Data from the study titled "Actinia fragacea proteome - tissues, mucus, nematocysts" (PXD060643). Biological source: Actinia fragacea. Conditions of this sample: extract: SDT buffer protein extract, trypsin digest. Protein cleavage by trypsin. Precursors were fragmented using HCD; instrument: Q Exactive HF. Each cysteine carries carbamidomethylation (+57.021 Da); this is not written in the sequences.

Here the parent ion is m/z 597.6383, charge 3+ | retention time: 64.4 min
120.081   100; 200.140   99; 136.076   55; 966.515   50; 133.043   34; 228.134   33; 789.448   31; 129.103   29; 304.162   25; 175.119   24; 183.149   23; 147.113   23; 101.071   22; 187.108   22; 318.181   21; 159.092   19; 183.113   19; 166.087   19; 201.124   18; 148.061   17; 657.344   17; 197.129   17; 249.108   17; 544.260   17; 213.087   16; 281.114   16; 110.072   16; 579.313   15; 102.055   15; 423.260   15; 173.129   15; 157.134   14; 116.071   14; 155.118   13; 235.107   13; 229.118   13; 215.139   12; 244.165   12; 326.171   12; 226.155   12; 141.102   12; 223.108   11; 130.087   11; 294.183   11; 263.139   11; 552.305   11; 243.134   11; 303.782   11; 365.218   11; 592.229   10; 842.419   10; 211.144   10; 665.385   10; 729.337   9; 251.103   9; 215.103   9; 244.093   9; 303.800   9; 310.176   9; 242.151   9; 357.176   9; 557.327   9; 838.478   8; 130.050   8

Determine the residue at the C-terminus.
Lysine, symbol K.

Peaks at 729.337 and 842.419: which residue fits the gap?
Gap: 113.082 | Match: leucine or isoleucine (L/I) | Residue mass: 113.084

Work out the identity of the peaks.
147.113 -> y(1); 244.165 -> y(2); 579.313 -> y(5); 789.448 -> y(7); 657.344 -> y(12)^2; 318.181 -> b(3); 729.337 -> b(7); 842.419 -> b(8); 129.103 -> y(1)-H2O; 130.087 -> y(1)-NH3; 226.155 -> y(2)-H2O; 365.218 -> int. PPGI; 120.081 -> immonium F; 133.043 -> immonium C(cam)

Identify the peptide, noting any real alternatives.
VFACPPGICPITFSPK
Assignment confidence: near certain, 99%